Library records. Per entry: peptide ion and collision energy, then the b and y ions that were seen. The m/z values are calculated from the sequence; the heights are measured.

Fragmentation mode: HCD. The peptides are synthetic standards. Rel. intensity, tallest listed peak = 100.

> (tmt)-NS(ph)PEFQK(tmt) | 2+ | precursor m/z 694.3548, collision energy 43
344.213	98	b1
376.276	100	y1
504.334	42	y2
651.403	49	y3
780.445	11	y4
877.498	50	y5

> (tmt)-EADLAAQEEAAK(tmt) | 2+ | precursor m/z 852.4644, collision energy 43
359.213	27	b1
376.276	23	y1
430.250	12	b2
447.313	13	y2
518.350	16	y3
545.277	100	b3
647.393	7	y4
658.361	31	b4
729.398	32	b5
776.435	5	y5
800.435	14	b6
904.494	3	y6
928.494	7	b7
975.531	5	y7
1046.568	3	y8
1057.536	7	b8
1159.652	2	y9
1186.579	4	b9
1257.616	2	b10

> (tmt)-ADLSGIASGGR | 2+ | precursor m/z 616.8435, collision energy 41
175.119	39	y1
232.140	5	y2
289.162	10	y3
301.207	23	b1
376.194	12	y4
416.234	96	b2
447.231	16	y5
529.318	16	b3
560.315	5	y6
616.350	28	b4
617.337	78	y7
673.372	100	b5
704.369	25	y8
786.456	40	b6
817.453	88	y9
857.493	19	b7
932.480	23	y10
944.525	4	b8
1001.547	4	b9

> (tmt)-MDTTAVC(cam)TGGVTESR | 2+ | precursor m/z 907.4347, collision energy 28
175.119	13	y1
262.151	54	y2
361.211	30	b1
476.238	100	b2
577.285	17	b3
678.333	19	b4
705.353	13	y7
749.370	32	b5
806.400	7	y8
848.439	38	b6
966.431	29	y9
1008.469	11	b7
1065.499	13	y10
1109.517	12	b8
1136.536	13	y11
1237.584	13	y12
1338.632	58	y13
1453.659	18	y14
1552.719	17	b13

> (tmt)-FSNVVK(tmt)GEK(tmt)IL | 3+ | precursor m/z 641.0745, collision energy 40
377.239	84	b1
464.271	37	b2
567.358	47	b6^2+
573.387	36	y6^2+
578.314	99	b3
595.869	9	b7^2+
602.444	62	y3
622.921	36	y7^2+
660.390	55	b8^2+
672.455	19	y8^2+
677.382	85	b4
729.476	13	y9^2+
731.486	17	y4
772.992	54	y10^2+
776.450	52	b5
788.508	100	y5
1133.708	7	b6
1145.766	20	y6

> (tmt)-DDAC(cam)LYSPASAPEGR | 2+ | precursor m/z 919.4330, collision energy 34
175.119	21	y1
232.140	61	y2
345.197	40	b1
361.183	2	y3
458.236	37	y4
460.224	100	b2
529.273	13	y5
531.261	22	b3
616.305	9	y6
687.342	4	y7
691.292	41	b4
784.395	37	y8
804.376	37	b5
871.427	29	y9
967.439	31	b6
1034.490	23	y10
1054.471	26	b7
1147.574	9	y11
1222.561	5	b9
1307.605	8	y12
1309.593	5	b10
1378.642	16	y13
1380.630	5	b11
1493.669	4	y14

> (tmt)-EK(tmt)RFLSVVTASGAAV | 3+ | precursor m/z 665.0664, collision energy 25
118.086	13	y1
189.123	40	y2
709.450	7	b8^2+
759.974	7	b9^2+
795.493	13	b10^2+
839.009	13	b11^2+
867.519	40	b12^2+
903.038	100	b13^2+
938.556	33	b14^2+

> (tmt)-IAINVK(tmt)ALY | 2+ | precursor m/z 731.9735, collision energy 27
343.254	20	b1
414.291	13	b2
527.375	13	b3
549.376	20	b6^2+
584.895	29	b7^2+
641.437	100	b8^2+
740.487	11	b5
822.529	6	y5
936.572	18	y6
1049.656	12	y7
1120.693	38	y8

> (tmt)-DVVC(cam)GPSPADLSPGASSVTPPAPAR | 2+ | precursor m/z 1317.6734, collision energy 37
175.119	10	y1
343.209	18	y3
345.197	89	b1
414.246	3	y4
444.266	100	b2
511.299	9	y5
543.334	78	b3
608.352	77	y6
703.365	46	b4
709.399	14	y7
760.386	35	b5
808.468	4	y8
857.439	4	b6
895.500	6	y9
944.471	24	b7
982.532	6	y10
1053.569	3	y11
1110.590	4	y12
1112.561	6	b9
1207.643	38	y13
1227.588	24	b10
1294.675	17	y14
1340.672	7	b11
1407.759	29	y15
1427.704	7	b12
1522.786	5	y16
1593.823	1	y17
1690.876	8	y18
1777.908	1	y19
1874.961	3	y20
1931.982	2	y21

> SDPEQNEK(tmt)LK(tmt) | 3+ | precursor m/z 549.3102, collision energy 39
203.066	10	b2
300.119	2	b3
376.276	31	y1
423.812	38	y3^2+
429.162	1	b4
488.334	32	y4^2+
489.360	23	y2
545.355	82	y5^2+
609.385	100	y6^2+
673.906	75	y7^2+
722.432	43	y8^2+
1089.703	1	y5